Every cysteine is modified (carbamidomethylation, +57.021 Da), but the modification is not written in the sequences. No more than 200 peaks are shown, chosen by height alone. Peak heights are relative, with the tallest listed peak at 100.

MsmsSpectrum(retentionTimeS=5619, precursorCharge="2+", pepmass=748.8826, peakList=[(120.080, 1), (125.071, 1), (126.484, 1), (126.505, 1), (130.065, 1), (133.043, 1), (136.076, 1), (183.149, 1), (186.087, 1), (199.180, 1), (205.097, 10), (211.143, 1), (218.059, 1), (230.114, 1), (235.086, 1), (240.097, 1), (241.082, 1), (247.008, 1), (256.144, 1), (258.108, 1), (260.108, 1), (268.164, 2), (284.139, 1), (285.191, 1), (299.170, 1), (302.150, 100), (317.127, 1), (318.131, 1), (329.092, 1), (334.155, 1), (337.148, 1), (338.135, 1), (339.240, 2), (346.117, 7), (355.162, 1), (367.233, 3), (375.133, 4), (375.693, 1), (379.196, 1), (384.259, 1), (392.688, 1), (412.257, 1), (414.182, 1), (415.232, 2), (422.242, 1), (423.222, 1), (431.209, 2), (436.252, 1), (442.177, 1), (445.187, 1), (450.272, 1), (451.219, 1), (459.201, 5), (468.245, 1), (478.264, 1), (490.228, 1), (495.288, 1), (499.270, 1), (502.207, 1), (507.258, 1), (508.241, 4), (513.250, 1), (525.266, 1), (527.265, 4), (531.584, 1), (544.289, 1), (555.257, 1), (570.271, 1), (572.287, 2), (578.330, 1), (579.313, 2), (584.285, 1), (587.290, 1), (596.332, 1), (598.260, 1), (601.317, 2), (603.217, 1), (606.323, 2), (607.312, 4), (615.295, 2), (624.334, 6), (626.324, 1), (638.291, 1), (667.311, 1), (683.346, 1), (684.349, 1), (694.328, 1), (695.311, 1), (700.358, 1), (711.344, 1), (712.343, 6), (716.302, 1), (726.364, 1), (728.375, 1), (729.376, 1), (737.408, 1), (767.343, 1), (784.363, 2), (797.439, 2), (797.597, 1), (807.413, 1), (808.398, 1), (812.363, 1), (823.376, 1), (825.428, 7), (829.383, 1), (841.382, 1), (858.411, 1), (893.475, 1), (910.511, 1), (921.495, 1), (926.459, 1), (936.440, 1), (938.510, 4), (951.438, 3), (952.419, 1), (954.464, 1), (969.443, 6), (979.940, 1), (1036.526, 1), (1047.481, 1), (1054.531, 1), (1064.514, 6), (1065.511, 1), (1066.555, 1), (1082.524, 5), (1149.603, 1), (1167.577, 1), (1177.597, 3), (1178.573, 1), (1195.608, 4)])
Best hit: QEPLGVCGQIIPW
Estimated confidence: 99%
Formula: C68H105N17O19S | Calculated mass: 1495.7493 Da | Precursor mass error: +0.9 ppm | Share of listed intensity explained: 75% | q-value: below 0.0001 | Protein match: Aldehyde dehydrogenase (SMACR_08869, A0A8S8ZEQ2) | Species: Sordaria macrospora | Precursor neutral mass: 1495.751 Da
Explained peaks:
ion	m/z
imm C(cam)	133.04
int PL-CO	183.15
int GQ	186.09
y1+	205.10
int PL	211.14
int CG	218.06
a2+	230.11
b2-H2O+	240.10
b2-NH3+	241.08
b2+	258.11
int VC	260.11
int PLG	268.16
y2-H2O+	284.14
int GQI	299.17
y2+	302.15
int GVC	317.13
int GVC isotope	318.13
b3-H2O+	337.15
b3-NH3+	338.14
int CGQ	346.12
b3+	355.16
int PLGV	367.23
int GQII	412.26
y3+	415.23
int VCGQ	445.19
b4-NH3+	451.22
int CGQI	459.20
b4+	468.25
b5-H2O+	507.26
b5-NH3+	508.24
b5+	525.27
int PLGVC	527.27
int PLGVCG	584.29
b6-H2O+	606.32
b6-NH3+	607.31
b6+	624.33
b7-NH3+	767.34
b7+	784.36
b8-H2O+	823.38
b8+	841.38
b9-H2O+	951.44
b9-NH3+	952.42
b9+	969.44
a10+	1054.53
b10-H2O+	1064.51
b10-H2O+ isotope	1065.51
b10+	1082.52
b11-H2O+	1177.60
b11-NH3+	1178.57
b11+	1195.61

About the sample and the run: Sample species: Sordaria macrospora. Experimental condition: strain: R19027 (wild type); genotype: wild type; genome: PRJNA391581; material: mycelium; time: 7 days; medium: BMM liquid medium; method: trypsin digestion, pH 8. The proteins were cleaved with trypsin.